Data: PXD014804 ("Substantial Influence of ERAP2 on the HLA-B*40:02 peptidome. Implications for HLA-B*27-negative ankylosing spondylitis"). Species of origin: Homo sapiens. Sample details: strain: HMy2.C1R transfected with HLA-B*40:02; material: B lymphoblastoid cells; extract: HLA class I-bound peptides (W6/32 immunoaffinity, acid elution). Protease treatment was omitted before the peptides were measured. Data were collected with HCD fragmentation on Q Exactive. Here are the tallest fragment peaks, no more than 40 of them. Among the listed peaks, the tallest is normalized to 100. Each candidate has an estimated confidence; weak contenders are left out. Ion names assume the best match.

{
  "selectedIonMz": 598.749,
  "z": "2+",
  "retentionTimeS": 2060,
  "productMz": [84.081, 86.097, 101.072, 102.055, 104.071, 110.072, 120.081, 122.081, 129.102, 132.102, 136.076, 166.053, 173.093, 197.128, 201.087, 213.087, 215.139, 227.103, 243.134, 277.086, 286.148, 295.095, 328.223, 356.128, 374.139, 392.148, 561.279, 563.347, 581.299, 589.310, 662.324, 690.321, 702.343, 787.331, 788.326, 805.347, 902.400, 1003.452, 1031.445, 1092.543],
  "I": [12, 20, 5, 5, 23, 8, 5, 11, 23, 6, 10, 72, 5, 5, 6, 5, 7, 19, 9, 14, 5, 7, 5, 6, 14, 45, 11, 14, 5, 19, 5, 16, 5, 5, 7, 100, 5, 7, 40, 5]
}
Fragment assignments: 166.053 = y1 +M[Oxidation] | 295.095 = y2 +E | 392.148 = y3 +P | 286.148 = b2 +RE | 561.279 = b4 +FQ | 690.321 = b5 +E | 805.347 = b6 +D | 902.400 = b7 +P | 1031.445 = b8 +E | 277.086 = y2-H2O | 374.139 = y3-H2O | 787.331 = b6-H2O | 788.326 = b6-NH3 | 662.324 = a5 | 1003.452 = a8 | 213.087 = internal DP | 227.103 = internal PE | 101.072 = imm(Q) | 102.055 = imm(E) | 120.081 = imm(F)
Likeliest peptide: REFQEDPEM[Oxidation] (prob. 0.99)
Modified residues: oxidation on M9 | Monoisotopic mass: 1195.4816 Da | Intensity explained: 66% | Bond coverage: 6 of 8 | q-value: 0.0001 | Taxon: Homo sapiens | Order not fixed by the main ion series: R1-E2, F3-Q4